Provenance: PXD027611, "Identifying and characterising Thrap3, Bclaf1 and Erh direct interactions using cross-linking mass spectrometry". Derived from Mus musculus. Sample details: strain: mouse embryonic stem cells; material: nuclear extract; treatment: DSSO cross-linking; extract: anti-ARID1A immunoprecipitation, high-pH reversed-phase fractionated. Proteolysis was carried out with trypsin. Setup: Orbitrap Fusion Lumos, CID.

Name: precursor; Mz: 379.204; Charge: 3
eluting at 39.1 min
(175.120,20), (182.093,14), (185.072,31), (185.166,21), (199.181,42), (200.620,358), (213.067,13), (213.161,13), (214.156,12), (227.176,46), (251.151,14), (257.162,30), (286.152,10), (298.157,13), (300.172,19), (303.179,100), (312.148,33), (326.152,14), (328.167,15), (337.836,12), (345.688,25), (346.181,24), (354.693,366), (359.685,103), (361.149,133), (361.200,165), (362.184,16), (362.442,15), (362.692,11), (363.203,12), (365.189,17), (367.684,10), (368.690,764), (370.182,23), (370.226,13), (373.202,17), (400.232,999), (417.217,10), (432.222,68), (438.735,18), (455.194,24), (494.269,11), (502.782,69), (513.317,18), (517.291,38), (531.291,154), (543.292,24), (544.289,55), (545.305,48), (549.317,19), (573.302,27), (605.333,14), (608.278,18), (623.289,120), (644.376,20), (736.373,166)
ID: MKFSEIPQR (prob. 0.99)
Mods: none
Formula: C50H82N14O14S
Monoisotopic mass: 1134.5856 Da
Matched intensity: 64%
Backbone bonds with an ion: 6 of 8
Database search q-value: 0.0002
Protein match: SWI/SNF-related matrix-associated actin-dependent regulator of chromatin subfamily D member 1 (Smarcd1, Q61466)
Location: 352-360
Protein's organism: Mus musculus
Peak annotations: 175.120 y(1), 303.179 y(2), 400.232 y(3), 200.620 y(3)++, 513.317 y(4), 257.162 y(4)++, 438.735 y(7)++, 502.782 y(8)++, 623.289 b(5), 312.148 b(5)++, 736.373 b(6), 368.690 b(6)++, 417.217 b(7)++, 286.152 y(2)-NH3, 494.269 y(8)-NH3++, 359.685 b(6)-H2O++, 373.202 prec-H2O+++, 363.203 internal-KFS